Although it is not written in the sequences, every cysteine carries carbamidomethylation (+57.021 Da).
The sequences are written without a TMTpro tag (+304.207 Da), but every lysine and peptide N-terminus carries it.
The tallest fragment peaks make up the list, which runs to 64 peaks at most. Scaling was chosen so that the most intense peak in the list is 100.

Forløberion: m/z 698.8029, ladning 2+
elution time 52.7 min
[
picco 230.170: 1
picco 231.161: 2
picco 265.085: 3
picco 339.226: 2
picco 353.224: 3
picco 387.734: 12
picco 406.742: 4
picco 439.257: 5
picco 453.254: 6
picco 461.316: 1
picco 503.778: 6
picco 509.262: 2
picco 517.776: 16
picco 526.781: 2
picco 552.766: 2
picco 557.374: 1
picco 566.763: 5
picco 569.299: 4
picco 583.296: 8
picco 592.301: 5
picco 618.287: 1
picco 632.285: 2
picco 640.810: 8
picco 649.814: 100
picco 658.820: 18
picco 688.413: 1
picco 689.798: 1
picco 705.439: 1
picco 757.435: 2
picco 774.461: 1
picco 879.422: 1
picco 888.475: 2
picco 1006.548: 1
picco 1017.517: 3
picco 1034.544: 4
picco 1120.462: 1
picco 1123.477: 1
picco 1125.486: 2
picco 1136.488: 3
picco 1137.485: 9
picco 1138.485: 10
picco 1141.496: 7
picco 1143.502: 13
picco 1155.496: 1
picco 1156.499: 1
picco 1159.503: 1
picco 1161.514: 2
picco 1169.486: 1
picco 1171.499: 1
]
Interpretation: RLMS[Phospho]MEMD (almost certain)
Molecular formula: C47[13C]7H95N12[15N]2O20PS3
Calculated monoisotopic mass: 1395.5922 Da
Precursor error: -0.7 ppm
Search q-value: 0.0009
From protein: Prostaglandin F2 receptor negative regulator (PTGFRN, Q9P2B2)
Position in protein: 872-879
Organism: Homo sapiens
Neutral mass: 1395.591 Da
Fragment matches:
y2	265.085
b4-98^2	387.734
b5-98^2	453.254
b1	461.316
b6-98^2	517.776
b2-17	557.374
b6^2	566.763
b7-98^2	583.296
b7^2	632.285
precursor-98^2	649.814
b3-17	688.413
precursor-18^2	689.798
b3	705.439
b4-98	774.461
b6-98	1034.544

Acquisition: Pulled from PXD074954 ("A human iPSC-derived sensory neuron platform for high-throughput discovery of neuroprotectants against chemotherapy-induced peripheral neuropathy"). Species: Homo sapiens. Sample conditions: run type: fraction series; extract: Fe-NTA phosphopeptide enrichment; fraction: 16. Cleaved with trypsin. Spectra were recorded on Orbitrap Ascend using HCD fragmentation.